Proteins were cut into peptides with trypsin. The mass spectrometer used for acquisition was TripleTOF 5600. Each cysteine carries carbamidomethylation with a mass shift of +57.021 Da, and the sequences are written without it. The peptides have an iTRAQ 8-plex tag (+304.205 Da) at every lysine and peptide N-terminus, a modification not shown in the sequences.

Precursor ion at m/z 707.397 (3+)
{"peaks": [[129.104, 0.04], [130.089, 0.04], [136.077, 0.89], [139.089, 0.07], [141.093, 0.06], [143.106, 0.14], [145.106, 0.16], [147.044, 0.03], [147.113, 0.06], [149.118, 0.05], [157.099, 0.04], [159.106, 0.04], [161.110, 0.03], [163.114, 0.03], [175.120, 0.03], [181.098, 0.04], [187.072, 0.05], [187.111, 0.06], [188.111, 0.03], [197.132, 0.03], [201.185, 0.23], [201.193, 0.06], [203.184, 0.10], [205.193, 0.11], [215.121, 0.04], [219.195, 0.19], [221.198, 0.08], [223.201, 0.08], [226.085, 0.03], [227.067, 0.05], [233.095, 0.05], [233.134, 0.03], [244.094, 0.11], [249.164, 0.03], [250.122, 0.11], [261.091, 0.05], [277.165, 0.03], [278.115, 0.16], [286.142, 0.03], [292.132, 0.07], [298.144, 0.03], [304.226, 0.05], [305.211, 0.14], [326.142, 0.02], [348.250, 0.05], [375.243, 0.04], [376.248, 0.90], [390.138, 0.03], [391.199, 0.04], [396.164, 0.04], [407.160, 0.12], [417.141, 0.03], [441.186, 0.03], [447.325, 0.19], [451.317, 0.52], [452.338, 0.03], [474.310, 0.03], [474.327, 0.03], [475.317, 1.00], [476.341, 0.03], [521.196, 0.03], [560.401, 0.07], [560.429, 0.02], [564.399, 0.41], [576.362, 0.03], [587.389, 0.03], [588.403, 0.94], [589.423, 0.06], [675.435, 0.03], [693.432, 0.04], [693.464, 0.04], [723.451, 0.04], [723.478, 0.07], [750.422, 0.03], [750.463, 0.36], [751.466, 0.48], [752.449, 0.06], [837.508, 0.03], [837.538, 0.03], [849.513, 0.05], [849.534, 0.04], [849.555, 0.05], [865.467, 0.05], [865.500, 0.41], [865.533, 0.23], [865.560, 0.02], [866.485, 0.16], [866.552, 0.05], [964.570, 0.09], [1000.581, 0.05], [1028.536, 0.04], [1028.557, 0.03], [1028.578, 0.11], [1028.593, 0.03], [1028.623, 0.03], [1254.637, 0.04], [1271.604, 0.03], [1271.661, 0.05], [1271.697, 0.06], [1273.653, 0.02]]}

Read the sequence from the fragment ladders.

For precursor m/z 707.397 and charge 3+: neutral mass 2119.169 Da.

y ions in order from the C-terminus, measured from water plus a proton (19.018):
y1 451.317: +432.299 = K(+304.21)
y2 564.399: +113.082 = L/I
y3 693.432: +129.033 = E
y4 750.463: +57.031 = G
y5 849.534: +99.071 = V
y6 964.570: +115.036 = D
Beyond the last y ion, up to the whole peptide (MH+): 1155.61 = a gap (residues unknown)

b ions, from the N-terminus, starting at a proton (1.007):
b1 376.248: +375.241 = A with the terminal +304.21
b2 475.317: +99.069 = V
b3 588.403: +113.086 = L/I
b4 751.466: +163.063 = Y
b5 865.500: +114.034 = N
b6 1028.578: +163.078 = Y
b8 1271.661: +243.083 = maybe D + Q, or E + N, or G + W; order not shown

From b 1028.578, y 964.570 and the neutral mass: 128.04 = Q

Peptide matched to the spectrum: AVLYNYQDVGELK, computed mass 2119.177 Da. The ladders do not distinguish L from I.

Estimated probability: 99%
Fragment annotation: 451.317 [y1], 564.399 [y2], 693.432 [y3], 750.463 [y4], 849.534 [y5], 964.570 [y6], 376.248 [b1], 475.317 [b2], 588.403 [b3], 751.466 [b4], 865.500 [b5], 1028.578 [b6], 1271.661 [b8], 675.435 [y3-H2O], 1254.637 [b8-NH3], 348.250 [a1], 447.325 [a2], 560.401 [a3], 837.508 [a5], 1000.581 [a6], 157.099 [int VG], 187.072 [int GE], 244.094 [int QD], 278.115 [int YN], 286.142 [int VGE], 391.199 [int LYN], 521.196 [int NYQD], 136.077 [imm Y], 305.211 [whole tag]